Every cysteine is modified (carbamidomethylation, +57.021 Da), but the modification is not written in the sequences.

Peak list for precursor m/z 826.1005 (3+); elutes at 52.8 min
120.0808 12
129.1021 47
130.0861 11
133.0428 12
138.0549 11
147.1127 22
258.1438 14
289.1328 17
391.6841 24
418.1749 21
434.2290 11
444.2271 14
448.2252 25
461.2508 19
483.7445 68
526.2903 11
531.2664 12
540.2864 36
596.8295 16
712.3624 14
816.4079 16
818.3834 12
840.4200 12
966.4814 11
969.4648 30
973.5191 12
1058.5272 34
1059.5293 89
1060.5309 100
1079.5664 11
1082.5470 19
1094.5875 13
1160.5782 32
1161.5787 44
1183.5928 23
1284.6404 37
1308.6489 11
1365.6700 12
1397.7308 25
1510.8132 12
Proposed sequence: CKEIGGHLAILTTIEQHEAVEK (confidence 0.99)
Matched intensity: 55% | Backbone bonds with an ion: 14 of 21 | Taxon: Dicentrarchus labrax | Precursor neutral mass: 2475.280 Da
Peak identities:
y1 147.1127
y6 712.3624
y7 840.4200
y8 969.4648
y9 1082.5470
y10 1183.5928
y11 1284.6404
y12 1397.7308
y13 1510.8132
y18(2+) 973.5191
y20(2+) 1094.5875
b2 289.1328
b3 418.1749
b7(2+) 391.6841
b8(2+) 448.2252
b9 966.4814
b9(2+) 483.7445
b10 1079.5664
b10(2+) 540.2864
b11(2+) 596.8295
y1-H2O 129.1021
y1-NH3 130.0861
y2-H2O 258.1438
a1 133.0428

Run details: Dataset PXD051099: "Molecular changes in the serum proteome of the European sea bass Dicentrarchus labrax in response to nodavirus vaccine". The sample derives from Dicentrarchus labrax. The sample: material: blood serum. Protein digestion was performed with trypsin. Analysis was carried out on Orbitrap Exploris 480.